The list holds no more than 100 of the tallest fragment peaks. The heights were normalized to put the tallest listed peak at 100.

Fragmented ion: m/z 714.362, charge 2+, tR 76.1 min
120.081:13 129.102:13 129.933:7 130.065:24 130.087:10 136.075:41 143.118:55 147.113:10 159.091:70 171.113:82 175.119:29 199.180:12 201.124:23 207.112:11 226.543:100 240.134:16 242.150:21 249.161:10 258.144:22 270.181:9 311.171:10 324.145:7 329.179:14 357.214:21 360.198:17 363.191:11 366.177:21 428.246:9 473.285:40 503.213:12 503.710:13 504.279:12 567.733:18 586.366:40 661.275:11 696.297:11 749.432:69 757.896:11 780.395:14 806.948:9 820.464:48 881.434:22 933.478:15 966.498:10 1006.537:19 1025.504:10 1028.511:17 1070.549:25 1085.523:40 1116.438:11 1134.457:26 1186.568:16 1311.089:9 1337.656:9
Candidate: GLATGFTFETLDR [secure, 99%]
Mods: none
Molecular formula: C64H98N16O21
Calculated mass: 1426.7092 Da
Matched intensity: 27%
Backbone bonds with an ion: 9 of 12
Observed mass: 1426.709 Da
Identified fragments:
b2	171.113
a2	143.118
y9	1085.523
y1	175.119
y7	881.434
b3	242.150
y8	1028.511
y10	1186.568
y6	780.395
imm(F)	120.081
y4	504.279
b10	1025.504
Looks chimeric with: DLHWHNDSEWAYILQGR, 3+, precursor 714.00. Ions: y3 360.198, b3 366.177, y4 473.285, y5 586.366, y6 749.432, y7 820.464, b9 1134.457, y11 1337.656

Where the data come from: Source organism: Fomitopsis pinicola. Protein cleavage by trypsin. Instrument | Orbitrap Exploris 480.